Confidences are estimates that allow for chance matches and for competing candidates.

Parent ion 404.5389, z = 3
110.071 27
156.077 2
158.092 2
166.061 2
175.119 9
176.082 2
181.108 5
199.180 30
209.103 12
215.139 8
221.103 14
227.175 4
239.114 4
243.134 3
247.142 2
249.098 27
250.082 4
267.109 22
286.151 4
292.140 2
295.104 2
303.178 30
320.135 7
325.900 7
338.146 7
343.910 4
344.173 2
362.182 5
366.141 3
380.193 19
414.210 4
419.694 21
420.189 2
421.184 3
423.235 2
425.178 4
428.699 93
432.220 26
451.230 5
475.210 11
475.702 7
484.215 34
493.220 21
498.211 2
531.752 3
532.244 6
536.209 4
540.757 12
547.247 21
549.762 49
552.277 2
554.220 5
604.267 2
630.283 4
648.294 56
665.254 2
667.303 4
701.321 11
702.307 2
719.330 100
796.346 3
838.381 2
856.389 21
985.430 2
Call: LLEHATDEQR
How sure: 99%
Competing matches: none
Chemical formula: C50H82N16O19
Theoretical neutral mass: 1210.5942 Da
Precursor error: +0.5 ppm
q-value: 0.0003
Order not fixed by the main ion series: none
Fragment matches:
m/z 110.071: H immonium
m/z 158.092: y1-NH3
m/z 175.119: y1
m/z 181.108: internal HA-CO
m/z 199.180: a2
m/z 209.103: internal HA
m/z 215.139: internal LE-CO
m/z 227.175: b2
m/z 239.114: internal EH-CO
m/z 243.134: internal LE
m/z 247.142: b4^2+
m/z 249.098: internal EH-H2O
m/z 267.109: internal EH
m/z 286.151: y2-NH3
m/z 303.178: y2
m/z 320.135: internal EHA-H2O
m/z 338.146: internal EHA
m/z 362.182: internal LEH-H2O
m/z 380.193: internal LEH
m/z 414.210: y3-H2O
m/z 419.694: y7-H2O^2+
m/z 420.189: y7-NH3^2+
m/z 425.178: internal HATD
m/z 428.699: y7^2+
m/z 432.220: y3
m/z 451.230: internal LEHA
m/z 484.215: y8-H2O^2+
m/z 493.220: y8^2+
m/z 540.757: y9-H2O^2+
m/z 547.247: y4
m/z 549.762: y9^2+
m/z 630.283: y5-H2O
m/z 648.294: y5
m/z 701.321: y6-H2O
m/z 702.307: y6-NH3
m/z 719.330: y6
m/z 838.381: y7-H2O
m/z 856.389: y7
m/z 985.430: y8

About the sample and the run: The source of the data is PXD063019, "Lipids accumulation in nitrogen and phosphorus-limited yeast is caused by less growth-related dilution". Organisms in this study: Yarrowia lipolytica and Rhodotorula toruloides. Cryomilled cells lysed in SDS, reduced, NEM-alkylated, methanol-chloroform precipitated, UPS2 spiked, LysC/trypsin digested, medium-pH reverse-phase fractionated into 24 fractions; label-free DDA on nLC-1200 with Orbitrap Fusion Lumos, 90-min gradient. Sample conditions: strain: IFO0880; material: cells; method: label-free data-dependent acquisition, Orbitrap Fusion Lumos. The protease here was trypsin. MS2 fragmentation method: HCD.